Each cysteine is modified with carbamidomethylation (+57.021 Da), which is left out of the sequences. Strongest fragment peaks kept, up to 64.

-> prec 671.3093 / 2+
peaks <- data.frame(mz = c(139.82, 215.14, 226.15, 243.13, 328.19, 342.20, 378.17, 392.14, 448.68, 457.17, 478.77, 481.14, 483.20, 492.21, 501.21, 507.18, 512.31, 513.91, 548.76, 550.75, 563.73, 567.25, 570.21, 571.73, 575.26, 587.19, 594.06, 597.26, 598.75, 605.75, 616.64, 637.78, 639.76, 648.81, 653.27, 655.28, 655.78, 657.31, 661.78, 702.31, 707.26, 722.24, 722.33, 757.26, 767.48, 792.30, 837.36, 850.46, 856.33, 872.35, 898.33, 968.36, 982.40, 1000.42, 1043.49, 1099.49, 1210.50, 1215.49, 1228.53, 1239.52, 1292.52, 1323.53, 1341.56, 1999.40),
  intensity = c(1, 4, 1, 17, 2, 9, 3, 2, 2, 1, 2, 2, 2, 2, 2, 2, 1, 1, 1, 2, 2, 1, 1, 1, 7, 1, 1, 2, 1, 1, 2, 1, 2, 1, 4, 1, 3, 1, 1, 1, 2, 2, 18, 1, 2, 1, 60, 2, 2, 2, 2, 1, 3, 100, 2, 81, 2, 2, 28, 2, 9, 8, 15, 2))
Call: IEVYDFEDSPK
Posterior probability: 0.99
Other candidates: none in contention
Modifications: none | Formula: C61H88N12O22 | Mass error: -7.1 ppm | Matched intensity: 76% | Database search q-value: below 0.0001 | Order taken from the database: E7-K11
Assigned peaks: y5 = 575.26; y6 = 722.33; y7 = 837.36; y8 = 1000.42; y9 = 1099.49; y10 = 1228.53; b2 = 243.13; b3 = 342.20; y2-18 = 226.15; y8-18 = 982.40; y8-17^2 = 492.21; y10-18 = 1210.50; a2 = 215.14; internal-VYD = 378.17; internal-DFE = 392.14

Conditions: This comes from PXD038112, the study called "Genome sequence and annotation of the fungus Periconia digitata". Sample species: Periconia digitata. Sample conditions: strain: Y3 (CNCM I-4278); material: mycelium. Protease: trypsin. Acquisition was done on timsTOF Pro.